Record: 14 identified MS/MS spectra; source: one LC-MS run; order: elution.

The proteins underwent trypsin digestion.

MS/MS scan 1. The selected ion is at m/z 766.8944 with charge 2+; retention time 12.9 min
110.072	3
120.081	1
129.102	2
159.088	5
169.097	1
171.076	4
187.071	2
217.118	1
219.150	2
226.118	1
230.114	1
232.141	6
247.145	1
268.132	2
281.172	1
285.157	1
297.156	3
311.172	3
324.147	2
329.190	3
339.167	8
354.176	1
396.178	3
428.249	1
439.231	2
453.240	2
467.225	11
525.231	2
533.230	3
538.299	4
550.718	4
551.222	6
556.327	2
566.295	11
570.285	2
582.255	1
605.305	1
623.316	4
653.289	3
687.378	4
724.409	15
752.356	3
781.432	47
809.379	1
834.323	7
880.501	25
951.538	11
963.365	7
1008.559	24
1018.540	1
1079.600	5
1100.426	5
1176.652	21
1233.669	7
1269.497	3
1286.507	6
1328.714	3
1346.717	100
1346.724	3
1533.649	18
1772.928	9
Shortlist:
  GEPGPAGSVGPAGAVGPR	strong
Formula: C65H105N21O22; Precursor mass error: -0.0 ppm
Ions assigned:
169.097 internal-PA
187.071 b2
226.118 internal-GPA
285.157 internal-GAVG
297.156 internal-PAGA
329.190 y3
467.225 internal-PGPAGS
653.289 b8
724.409 y8
752.356 b9
781.432 y9
809.379 b10
880.501 y10
1328.714 y16-H2O
1346.717 y16

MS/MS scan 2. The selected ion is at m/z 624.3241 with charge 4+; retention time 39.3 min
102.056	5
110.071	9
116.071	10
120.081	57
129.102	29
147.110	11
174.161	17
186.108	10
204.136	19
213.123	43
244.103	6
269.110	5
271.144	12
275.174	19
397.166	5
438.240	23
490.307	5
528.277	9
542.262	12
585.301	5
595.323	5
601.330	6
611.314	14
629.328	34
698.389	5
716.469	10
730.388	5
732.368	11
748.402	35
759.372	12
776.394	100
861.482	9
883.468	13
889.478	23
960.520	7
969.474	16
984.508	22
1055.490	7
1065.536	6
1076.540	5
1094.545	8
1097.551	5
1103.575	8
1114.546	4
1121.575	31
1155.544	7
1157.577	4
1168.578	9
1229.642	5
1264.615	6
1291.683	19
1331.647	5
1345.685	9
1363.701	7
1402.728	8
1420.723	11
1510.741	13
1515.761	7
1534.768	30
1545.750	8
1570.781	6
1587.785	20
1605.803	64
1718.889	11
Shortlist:
  LREETFIANEGLHTGQFIYAGK	very strong
Formula: C113H172N30O34; Precursor mass error: +0.8 ppm
Ions assigned:
102.056 imm(E)
110.071 imm(H)
120.081 imm(F)
129.102 y1-H2O
204.136 y2
275.174 y3
438.240 y4
528.277 b4
601.330 a5
611.314 b5-H2O
629.328 b5
698.389 y6
748.402 a6
759.372 b6-NH3
776.394 b6
861.482 a7
883.468 y8
889.478 b7
960.520 b8
984.508 y9
1103.575 y10-H2O
1121.575 y10
1291.683 y12
1402.728 y13-H2O
1420.723 y13
1534.768 y14
1587.785 y15-H2O
1605.803 y15
1718.889 y16

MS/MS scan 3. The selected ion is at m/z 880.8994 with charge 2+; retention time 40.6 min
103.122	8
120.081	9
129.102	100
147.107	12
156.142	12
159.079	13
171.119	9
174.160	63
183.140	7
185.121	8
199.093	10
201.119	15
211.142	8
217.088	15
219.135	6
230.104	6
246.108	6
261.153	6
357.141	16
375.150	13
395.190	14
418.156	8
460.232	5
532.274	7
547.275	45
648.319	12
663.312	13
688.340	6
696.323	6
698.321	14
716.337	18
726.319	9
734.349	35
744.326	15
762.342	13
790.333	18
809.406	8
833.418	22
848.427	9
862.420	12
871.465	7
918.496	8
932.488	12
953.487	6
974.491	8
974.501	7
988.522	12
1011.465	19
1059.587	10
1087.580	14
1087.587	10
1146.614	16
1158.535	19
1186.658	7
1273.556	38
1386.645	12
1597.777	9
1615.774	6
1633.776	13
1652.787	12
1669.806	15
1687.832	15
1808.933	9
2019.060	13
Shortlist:
  SASEIDFEFSTPESSK	very strong
Formula: C76H113N17O31; Precursor mass error: +3.1 ppm
Ions assigned:
120.081 imm(F)
129.102 y1-H2O
159.079 b2
246.108 b3
357.141 b4-H2O
375.150 b4
547.275 y5
648.319 y6
1011.465 y9
1158.535 y10
1273.556 y11
1386.645 y12

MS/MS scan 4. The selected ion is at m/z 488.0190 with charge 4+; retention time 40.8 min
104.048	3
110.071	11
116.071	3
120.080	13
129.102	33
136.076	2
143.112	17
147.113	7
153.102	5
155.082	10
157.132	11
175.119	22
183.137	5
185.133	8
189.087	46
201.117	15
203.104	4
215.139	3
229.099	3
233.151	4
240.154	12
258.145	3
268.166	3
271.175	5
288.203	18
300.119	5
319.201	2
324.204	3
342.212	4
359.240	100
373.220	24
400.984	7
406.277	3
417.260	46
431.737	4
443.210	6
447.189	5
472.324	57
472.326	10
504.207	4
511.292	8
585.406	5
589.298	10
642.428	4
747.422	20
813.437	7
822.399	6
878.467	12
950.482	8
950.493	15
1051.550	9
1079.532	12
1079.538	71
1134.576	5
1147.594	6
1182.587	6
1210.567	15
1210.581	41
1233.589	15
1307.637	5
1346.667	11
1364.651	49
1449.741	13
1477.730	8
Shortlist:
  KEIELAEHEMPGLIAIR	very strong
Formula: C86H145N23O26S; Precursor mass error: +0.9 ppm
Ions assigned:
110.071 imm(H)
155.082 internal-PG
175.119 y1
229.099 internal-MP
258.145 b2
268.166 internal-PGL
271.175 y2-NH3
288.203 y2
342.212 y3-NH3
359.240 y3
472.324 y4
585.406 y5
642.428 y6
813.437 b7
950.493 b8
1079.538 b9
1182.587 a10
1210.581 b10
1307.637 b11
1364.651 b12
1449.741 a13
1477.730 b13

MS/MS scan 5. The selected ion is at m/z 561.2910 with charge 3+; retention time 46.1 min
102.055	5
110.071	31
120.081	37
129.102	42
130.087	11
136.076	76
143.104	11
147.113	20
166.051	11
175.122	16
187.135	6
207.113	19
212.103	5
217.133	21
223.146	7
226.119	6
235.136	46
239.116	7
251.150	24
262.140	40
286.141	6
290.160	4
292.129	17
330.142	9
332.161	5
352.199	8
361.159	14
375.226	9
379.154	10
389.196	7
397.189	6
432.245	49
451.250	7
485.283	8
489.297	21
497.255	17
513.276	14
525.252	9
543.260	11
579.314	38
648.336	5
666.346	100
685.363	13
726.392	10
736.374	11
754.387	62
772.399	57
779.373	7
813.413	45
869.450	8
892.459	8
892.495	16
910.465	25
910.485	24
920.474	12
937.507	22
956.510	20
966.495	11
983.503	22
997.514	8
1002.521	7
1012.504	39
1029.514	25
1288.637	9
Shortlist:
  YVLHTASPFSFGLDK	very strong
Formula: C80H116N18O22; Precursor mass error: +0.0 ppm
Ions assigned:
110.071 imm(H)
120.081 imm(F)
129.102 y1-H2O
130.087 y1-NH3
136.076 imm(Y)
147.113 y1
239.116 internal-HT
251.150 internal-LH
262.140 y2
286.141 internal-GLD
290.160 y5(2+)
292.129 internal-SFG
332.161 internal-SPF
352.199 internal-LHT
375.226 y3
432.245 y4
579.314 y5
648.336 y6-H2O
666.346 y6
685.363 b6
754.387 b7-H2O
772.399 b7
813.413 y7
869.450 b8
892.459 y8-H2O
910.465 y8
1288.637 y12-H2O

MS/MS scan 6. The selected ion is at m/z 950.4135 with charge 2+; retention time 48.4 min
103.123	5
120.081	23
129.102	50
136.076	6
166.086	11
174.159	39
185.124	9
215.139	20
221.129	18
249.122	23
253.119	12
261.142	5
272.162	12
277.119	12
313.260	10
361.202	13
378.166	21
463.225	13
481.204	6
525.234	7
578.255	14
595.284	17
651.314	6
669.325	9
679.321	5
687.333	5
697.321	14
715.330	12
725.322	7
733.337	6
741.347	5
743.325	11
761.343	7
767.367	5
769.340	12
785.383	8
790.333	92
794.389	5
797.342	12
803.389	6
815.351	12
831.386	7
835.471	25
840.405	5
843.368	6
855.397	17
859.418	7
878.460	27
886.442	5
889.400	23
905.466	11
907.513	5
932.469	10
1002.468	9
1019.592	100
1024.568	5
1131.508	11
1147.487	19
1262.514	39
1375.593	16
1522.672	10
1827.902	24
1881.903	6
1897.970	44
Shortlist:
  TFEFLDEEVPDDSSNR	very strong
Formula: C81H118N20O33; Precursor mass error: -2.4 ppm
Ions assigned:
120.081 imm(F)
221.129 a2
249.122 b2
378.166 b3
463.225 y4
525.234 b4
578.255 y5
790.333 y7
889.400 y8
1147.487 y10
1262.514 y11
1375.593 y12
1522.672 y13

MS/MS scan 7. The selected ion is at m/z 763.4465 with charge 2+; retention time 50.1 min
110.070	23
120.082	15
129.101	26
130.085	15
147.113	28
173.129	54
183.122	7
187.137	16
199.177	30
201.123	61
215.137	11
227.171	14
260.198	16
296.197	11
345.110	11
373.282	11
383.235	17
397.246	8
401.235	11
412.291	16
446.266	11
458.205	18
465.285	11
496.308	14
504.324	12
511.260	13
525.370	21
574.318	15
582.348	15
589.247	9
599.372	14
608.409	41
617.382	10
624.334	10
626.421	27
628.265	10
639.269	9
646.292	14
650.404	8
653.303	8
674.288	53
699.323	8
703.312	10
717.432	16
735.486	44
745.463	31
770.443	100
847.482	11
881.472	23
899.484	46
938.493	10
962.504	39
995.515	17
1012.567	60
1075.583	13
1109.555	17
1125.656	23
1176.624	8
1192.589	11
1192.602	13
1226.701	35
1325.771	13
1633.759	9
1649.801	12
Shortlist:
  TVVTLLEPVQGEIK	very strong
Formula: C69H120N16O22; Precursor mass error: +1.4 ppm
Ions assigned:
129.101 y1-H2O
130.085 y1-NH3
147.113 y1
173.129 a2
201.123 b2
215.137 internal-TL
260.198 y2
401.235 b4
446.266 y4
496.308 b5-H2O
574.318 y5
624.334 internal-PVQGEI
770.443 y7
881.472 y8-H2O
899.484 y8
1012.567 y9
1125.656 y10
1226.701 y11
1325.771 y12

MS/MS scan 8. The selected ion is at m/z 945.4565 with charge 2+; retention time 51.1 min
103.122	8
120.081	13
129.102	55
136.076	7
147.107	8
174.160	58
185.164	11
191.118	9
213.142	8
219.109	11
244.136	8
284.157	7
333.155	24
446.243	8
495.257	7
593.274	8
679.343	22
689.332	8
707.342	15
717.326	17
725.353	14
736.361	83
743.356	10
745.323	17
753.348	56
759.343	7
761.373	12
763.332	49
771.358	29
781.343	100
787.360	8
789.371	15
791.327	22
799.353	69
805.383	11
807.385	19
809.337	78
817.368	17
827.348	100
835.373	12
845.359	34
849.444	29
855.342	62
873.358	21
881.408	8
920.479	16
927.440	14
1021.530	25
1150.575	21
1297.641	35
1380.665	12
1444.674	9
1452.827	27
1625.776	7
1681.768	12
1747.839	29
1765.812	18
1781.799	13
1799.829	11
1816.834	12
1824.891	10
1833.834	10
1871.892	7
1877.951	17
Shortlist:
  AFNLM[Oxidation]FETAIGPSGQYK	very strong
Formula: C86H128N20O26S; Precursor mass error: -2.4 ppm
Ions assigned:
120.081 imm(F)
129.102 y1-H2O
136.076 imm(Y)
191.118 a2
219.109 b2
333.155 b3
446.243 b4
495.257 y4
593.274 b5
679.343 y6
736.361 y7
805.383 b7-CH4SO
849.444 y8
920.479 y9
1021.530 y10
1150.575 y11
1297.641 y12
1444.674 y13

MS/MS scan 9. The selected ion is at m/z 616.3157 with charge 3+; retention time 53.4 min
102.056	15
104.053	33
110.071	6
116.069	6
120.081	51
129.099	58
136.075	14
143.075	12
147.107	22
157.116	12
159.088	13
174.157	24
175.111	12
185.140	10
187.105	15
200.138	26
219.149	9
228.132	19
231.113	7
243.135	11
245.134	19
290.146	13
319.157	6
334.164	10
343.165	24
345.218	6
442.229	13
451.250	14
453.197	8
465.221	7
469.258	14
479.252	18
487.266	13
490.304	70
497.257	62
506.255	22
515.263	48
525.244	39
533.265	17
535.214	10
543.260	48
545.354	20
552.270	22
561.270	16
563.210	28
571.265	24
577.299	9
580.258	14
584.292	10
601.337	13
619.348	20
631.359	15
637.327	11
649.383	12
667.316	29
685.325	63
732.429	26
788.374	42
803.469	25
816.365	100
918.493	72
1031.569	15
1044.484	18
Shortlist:
  ARPGDSTMIDALEPFVK	strong
Formula: C81H131N21O26S; Precursor mass error: -2.3 ppm
Ions assigned:
102.056 imm(E)
104.053 imm(M)
120.081 imm(F)
334.164 b7-H2O(2+)
343.165 b7(2+)
465.221 b9(2+)
490.304 y4
601.337 y5-H2O
619.348 y5
667.316 b7-H2O
685.325 b7
732.429 y6
788.374 a8
803.469 y7
816.365 b8
918.493 y8
1031.569 y9
1044.484 b10

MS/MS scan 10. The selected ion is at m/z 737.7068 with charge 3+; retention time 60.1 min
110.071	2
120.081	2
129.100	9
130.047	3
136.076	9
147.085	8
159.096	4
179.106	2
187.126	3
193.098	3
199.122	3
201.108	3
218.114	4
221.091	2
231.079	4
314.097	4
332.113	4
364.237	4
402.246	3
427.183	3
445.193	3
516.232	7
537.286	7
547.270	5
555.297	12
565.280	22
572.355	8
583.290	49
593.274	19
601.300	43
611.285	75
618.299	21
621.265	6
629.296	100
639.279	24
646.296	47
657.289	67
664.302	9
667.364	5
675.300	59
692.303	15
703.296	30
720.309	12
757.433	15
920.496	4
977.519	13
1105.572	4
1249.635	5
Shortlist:
  DDTLALIGYGSQGYGQGLNLR	strong
Formula: C96H151N27O33; Precursor mass error: +0.8 ppm
Ions assigned:
136.076 imm(Y)
314.097 b3-H2O
332.113 b3
402.246 y3
427.183 b4-H2O
445.193 b4
516.232 b5
572.355 y5
757.433 y7
920.496 y8
977.519 y9
1105.572 y10
1249.635 y12

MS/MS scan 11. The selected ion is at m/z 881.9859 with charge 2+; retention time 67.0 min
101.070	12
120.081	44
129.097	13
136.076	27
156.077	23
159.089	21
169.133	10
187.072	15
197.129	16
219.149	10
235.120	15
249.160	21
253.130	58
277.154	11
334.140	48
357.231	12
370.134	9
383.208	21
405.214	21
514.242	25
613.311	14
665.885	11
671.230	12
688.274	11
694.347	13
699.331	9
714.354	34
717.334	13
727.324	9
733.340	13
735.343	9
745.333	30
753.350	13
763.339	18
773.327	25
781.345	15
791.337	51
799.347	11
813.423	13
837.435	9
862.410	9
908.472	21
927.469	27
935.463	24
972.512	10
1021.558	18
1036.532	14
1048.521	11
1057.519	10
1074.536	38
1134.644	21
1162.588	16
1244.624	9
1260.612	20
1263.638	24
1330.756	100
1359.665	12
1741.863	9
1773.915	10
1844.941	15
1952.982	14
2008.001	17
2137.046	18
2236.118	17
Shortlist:
  GEFVPVLLAETSYPIK	strong
Formula: C84H131N17O24; Precursor mass error: +1.1 ppm
Ions assigned:
120.081 imm(F)
136.076 imm(Y)
187.072 b2
334.140 b3
665.885 y12(2+)
837.435 y7
908.472 y8
1021.558 y9
1134.644 y10
1330.756 y12

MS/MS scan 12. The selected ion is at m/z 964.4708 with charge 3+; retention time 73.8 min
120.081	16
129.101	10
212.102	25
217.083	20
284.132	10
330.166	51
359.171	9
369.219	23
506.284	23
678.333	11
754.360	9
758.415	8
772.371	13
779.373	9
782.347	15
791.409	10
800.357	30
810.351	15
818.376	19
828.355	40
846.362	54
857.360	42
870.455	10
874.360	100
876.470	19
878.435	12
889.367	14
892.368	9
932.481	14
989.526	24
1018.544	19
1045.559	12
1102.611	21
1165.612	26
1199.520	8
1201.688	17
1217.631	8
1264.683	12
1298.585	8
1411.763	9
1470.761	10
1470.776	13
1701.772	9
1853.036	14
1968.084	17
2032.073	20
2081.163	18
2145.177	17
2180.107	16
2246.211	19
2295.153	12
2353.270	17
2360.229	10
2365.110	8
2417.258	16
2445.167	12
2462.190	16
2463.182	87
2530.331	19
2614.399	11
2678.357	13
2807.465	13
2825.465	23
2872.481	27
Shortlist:
  TDLVPADAQQYDYFVFGGILGDHPPR	strong
Formula: C133H191N33O40; Precursor mass error: -0.7 ppm
Ions assigned:
120.081 imm(F)
217.083 b2
330.166 b3
506.284 y4
678.333 y6
791.409 y7
1018.544 y10
1165.612 y11
1264.683 y12
2445.167 y22-H2O
2463.182 y22

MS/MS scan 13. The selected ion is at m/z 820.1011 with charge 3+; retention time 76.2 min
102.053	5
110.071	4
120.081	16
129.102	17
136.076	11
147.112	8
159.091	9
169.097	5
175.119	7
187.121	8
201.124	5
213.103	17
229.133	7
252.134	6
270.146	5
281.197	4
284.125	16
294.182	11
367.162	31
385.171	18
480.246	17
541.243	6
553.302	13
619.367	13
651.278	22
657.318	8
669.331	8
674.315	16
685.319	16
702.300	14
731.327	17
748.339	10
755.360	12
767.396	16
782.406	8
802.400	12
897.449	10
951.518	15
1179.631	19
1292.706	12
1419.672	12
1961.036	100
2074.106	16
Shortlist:
  DPATLPWGAEKIDIAIDSTGIFK	strong
Formula: C113H176N26O35; Precursor mass error: +0.9 ppm
Ions assigned:
102.053 imm(E)
120.081 imm(F)
129.102 y1-H2O
147.112 y1
159.091 imm(W)
169.097 internal-PA
252.134 internal-PAT-H2O
270.146 internal-PAT
284.125 b3
294.182 y2
367.162 b4-H2O
385.171 b4
480.246 b5-H2O
541.243 internal-PWGAE
767.396 y7
951.518 y9
1179.631 y11
1292.706 y12
1961.036 y18
2074.106 y19

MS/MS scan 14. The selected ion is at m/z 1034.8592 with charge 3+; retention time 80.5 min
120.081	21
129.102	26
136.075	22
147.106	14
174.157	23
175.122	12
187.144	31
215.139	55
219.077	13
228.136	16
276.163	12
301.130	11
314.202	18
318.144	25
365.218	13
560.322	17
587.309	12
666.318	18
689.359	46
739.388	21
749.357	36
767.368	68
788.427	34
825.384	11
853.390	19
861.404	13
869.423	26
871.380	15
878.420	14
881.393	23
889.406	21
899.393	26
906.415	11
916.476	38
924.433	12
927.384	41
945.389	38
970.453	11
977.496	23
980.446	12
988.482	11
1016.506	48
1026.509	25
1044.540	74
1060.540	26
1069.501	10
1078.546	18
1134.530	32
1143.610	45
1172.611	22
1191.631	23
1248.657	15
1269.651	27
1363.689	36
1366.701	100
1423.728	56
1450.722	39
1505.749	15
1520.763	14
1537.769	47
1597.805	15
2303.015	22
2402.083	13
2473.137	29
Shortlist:
  THLQDATPLTLGQEFSGYVQQVENGITR	very strong
Formula: C135H212N38O46; Precursor mass error: +4.5 ppm
Ions assigned:
120.081 imm(F)
136.075 imm(Y)
175.122 y1
187.144 internal-LT-CO
215.139 internal-LT
228.136 internal-VQ
276.163 y2
560.322 y5
587.309 b11-H2O(2+)
666.318 b6
689.359 y6
749.357 b7-H2O
767.368 b7
788.427 y7
916.476 y8
977.496 b9
1044.540 y9
1060.540 b10-H2O
1078.546 b10
1143.610 y10
1191.631 b11
1248.657 b12
1363.689 y12
1423.728 y26-H2O(2+)
1450.722 y13
1505.749 b14
1597.805 y14